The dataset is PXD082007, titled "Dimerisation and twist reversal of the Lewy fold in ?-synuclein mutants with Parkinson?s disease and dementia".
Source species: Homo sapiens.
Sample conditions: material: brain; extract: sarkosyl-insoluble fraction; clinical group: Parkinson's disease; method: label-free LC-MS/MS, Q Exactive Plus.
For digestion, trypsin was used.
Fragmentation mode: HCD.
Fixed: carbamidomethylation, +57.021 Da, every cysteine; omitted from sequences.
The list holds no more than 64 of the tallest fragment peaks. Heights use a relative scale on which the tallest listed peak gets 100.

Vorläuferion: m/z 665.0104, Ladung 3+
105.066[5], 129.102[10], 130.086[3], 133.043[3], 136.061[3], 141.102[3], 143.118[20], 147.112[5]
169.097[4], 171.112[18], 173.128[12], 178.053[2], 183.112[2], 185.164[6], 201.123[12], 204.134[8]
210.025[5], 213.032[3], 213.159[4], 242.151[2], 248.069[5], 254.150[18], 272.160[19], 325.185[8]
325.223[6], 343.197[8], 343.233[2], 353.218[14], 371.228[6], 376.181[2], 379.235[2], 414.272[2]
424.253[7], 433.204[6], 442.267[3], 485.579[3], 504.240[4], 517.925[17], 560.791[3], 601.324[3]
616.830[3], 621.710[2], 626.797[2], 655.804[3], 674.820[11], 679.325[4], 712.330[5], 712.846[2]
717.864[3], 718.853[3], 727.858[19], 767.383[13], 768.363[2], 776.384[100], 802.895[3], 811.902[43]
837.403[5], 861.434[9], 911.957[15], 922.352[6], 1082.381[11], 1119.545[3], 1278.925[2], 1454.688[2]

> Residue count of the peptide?
Length: 21 residues.

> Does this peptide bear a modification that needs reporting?
The answer is no.

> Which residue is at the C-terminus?
Lysine, written K.

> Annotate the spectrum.
y1-H2O 129.102, y1-NH3 130.086, int AP-CO 141.102, a2 143.118, y1 147.112, int AP 169.097, b2 171.112, int VT-CO 173.128, int VT-H2O 183.112, int VT 201.123, y2 204.134, b3-H2O 254.150, b3 272.160, a4 343.233, b4-H2O 353.218, b4 371.228, y4 376.181, a5 414.272, b5-H2O 424.253, y5 433.204, b5 442.267, y6 504.240, y14++ 679.325, y15-H2O++ 718.853, y15++ 727.858, y16-H2O++ 767.383, y16++ 776.384, y17-H2O++ 802.895, y17++ 811.902, y18++ 861.434, y19++ 911.957, y15 1454.688

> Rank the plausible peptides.
AVTVAPPGARQGQQQAGGDGK, near certain, 99%

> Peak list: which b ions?
b2, b3, b4 and b5.

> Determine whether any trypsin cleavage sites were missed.
1 skipped, after R10.

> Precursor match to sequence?
Compared with the calculated m/z (665.0118), the error amounts to -2.2 ppm.

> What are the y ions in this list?
y1, y2, y4, y5, y6, y14, y15, y16, y17, y18 and y19.